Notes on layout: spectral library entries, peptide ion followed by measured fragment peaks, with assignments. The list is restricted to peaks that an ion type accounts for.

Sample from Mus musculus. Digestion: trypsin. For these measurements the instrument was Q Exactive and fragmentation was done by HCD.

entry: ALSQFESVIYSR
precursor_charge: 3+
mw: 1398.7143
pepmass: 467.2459
mz: [120.081,136.076,157.133,158.092,159.112,175.119,185.128,187.108,198.088,201.124,216.098,223.108,245.124,249.124,249.159,251.102,254.150,259.108,262.151,272.163,277.118,277.154,345.155,346.138,363.168,364.151,382.209,400.219,407.201,408.189,425.214,492.206,520.291,521.274,529.279,538.298,637.366,724.398,835.427,853.442,1000.513]
intensity: [405,292,533,137,102,420,247,46,29,24,358,82,235,49,108,45,22,26,225,24,113,51,45,110,112,49,59,22,71,135,991,22,48,54,22,999,141,304,29,100,169]
ion: ["F immonium","Y immonium","a2","y1-NH3","int(SV-CO)","y1","b2","int(SV)","int(SQ-H2O)","int(LS)","int(SQ)","int(YS-CO)","y2-NH3","int(FE-CO)","int(IY-CO)","int(YS)","b3-H2O","int(FE-H2O)","y2","b3","int(FE)","int(IY)","int(SQF-H2O)","int(FES-H2O)","int(SQF)","int(FES)","b4-H2O","b4","y3-H2O","y3-NH3","y3","int(SQFE)","y4-H2O","y4-NH3","b5-H2O","y4","y5","y6","y7-H2O","y7","y8"]
ID confidence: 0.99

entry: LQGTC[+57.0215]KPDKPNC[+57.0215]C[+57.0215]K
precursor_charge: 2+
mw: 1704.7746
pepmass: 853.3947
mz: [129.102,133.043,147.112,225.123,242.150,262.086,289.133,299.171,301.098,307.142,319.107,321.067,341.181,372.131,382.210,400.216,467.173,532.164,542.237,560.252,581.212,661.248,678.270,688.340,724.309,732.827,788.346,796.855,806.364,844.382,844.885,900.427,921.399,1000.431,1001.417,1018.445,1028.520,1146.537,1239.617,1306.563,1447.612,1464.641]
intensity: [256,143,37,106,362,108,405,138,184,190,92,30,97,37,87,41,235,32,34,29,53,105,847,51,46,171,171,42,474,29,109,163,36,52,145,999,104,183,34,127,40,262]
ion: ["y1-H2O","C(cam) immonium","y1","b2-NH3","b2","int(TC[+57.0215])","y2-H2O","b3","int(GTC[+57.0215]-H2O)","y2","int(GTC[+57.0215])","int(C[+57.0215]C[+57.0215])","int(KPD)","int(PNC[+57.0215])","b4-H2O","b4","y3","int(PNC[+57.0215]C[+57.0215])","b5-H2O","b5","y4","y5-NH3","y5","b6","y12-NH3(2+)","y12(2+)","y13-NH3(2+)","y13(2+)","y6","parent-H2O(2+)","parent-NH3(2+)","b8","y7","y8-H2O","y8-NH3","y8","b9","y9","b11","y10","y12-NH3","y12"]
ID confidence: 0.99

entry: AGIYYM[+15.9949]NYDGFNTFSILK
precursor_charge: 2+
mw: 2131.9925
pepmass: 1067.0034
mz: [120.081,136.076,147.113,242.151,260.197,262.084,311.105,405.210,460.311,607.382,708.437,822.462,1026.554,1141.582,1304.652,1418.697,1501.733]
intensity: [120,999,266,545,415,85,90,113,298,96,116,104,321,413,139,163,98]
ion: ["F immonium","Y immonium","y1","b3","y2","int(M[+15.9949]N)","int(YM[+15.9949])","b4","y4","y5","y6","y7","y9","y10","y11","y12","y13-CH4SO"]
ID confidence: 0.99